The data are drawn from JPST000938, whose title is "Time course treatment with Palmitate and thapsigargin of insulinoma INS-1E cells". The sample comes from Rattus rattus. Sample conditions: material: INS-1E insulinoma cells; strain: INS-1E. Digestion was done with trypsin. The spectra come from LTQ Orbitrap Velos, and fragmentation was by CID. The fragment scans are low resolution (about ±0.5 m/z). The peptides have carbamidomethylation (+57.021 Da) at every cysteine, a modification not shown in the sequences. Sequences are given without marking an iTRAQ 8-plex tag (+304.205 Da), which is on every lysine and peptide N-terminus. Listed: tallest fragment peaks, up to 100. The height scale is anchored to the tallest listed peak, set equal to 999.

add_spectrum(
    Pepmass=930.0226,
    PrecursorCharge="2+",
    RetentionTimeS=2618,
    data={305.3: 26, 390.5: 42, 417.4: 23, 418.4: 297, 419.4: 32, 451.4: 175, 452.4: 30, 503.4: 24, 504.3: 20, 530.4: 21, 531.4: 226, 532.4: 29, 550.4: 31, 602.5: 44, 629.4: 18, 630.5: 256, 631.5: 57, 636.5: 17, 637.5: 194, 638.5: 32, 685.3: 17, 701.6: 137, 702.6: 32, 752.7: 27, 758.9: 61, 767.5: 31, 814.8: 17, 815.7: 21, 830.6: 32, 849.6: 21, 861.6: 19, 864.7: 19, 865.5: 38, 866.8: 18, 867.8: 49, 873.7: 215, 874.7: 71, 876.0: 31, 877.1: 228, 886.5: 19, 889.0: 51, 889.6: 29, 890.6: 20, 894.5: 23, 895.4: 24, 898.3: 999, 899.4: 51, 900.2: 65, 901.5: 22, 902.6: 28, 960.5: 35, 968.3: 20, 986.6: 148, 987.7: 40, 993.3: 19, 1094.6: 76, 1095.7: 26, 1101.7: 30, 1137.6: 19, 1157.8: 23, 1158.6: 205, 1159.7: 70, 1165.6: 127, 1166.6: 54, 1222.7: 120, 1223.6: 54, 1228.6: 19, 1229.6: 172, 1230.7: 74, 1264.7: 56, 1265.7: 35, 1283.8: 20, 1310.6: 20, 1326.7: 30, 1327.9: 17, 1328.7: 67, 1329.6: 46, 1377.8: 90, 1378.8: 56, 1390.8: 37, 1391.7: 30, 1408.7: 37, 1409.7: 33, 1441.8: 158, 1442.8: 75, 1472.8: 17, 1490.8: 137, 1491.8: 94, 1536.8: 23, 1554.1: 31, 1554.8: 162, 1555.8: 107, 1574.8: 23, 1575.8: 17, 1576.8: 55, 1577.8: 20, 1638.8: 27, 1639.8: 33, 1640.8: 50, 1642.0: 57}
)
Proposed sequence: ILVAGDSM[Oxidation]DSVK (confidence 0.99)
Mods: oxidation on M8
Precursor mass error: -1.3 ppm
Backbone bonds with an ion: 10 of 11
Protein: AP-2 complex subunit alpha (Ap2a1, A0A8I6A4J2)
Position in protein: 189-200
Measured neutral mass: 1858.031 Da
Residues whose order the peaks leave open: M8-D9
Explained peaks: 418.4 (b1); 630.5 (b3); 531.4 (b2); 873.7 (b6); 1158.6 (y8); 637.5 (y3); 451.4 (y1); 1229.6 (y9); 1441.8 (y11); 986.6 (y6); 701.6 (b4); 1222.7 (b9); 1442.8 (y11 isotope); 1230.7 (y9 isotope); 874.7 (b6 isotope); 1159.7 (y8 isotope); 1328.7 (y10); 631.5 (b3 isotope); 1223.6 (b9 isotope); 1329.6 (y10 isotope); 602.5 (a3); 390.5 (a1); 987.7 (y6 isotope); 1408.7 (b11); 1390.8 (b11-18); 960.5 (b7); 1409.7 (b11 isotope); 419.4 (b1 isotope); 702.6 (b4 isotope); 638.5 (y3 isotope); 550.4 (y2); 452.4 (y1 isotope); 1101.7 (y7); 1391.7 (b11-18 isotope); 503.4 (a2)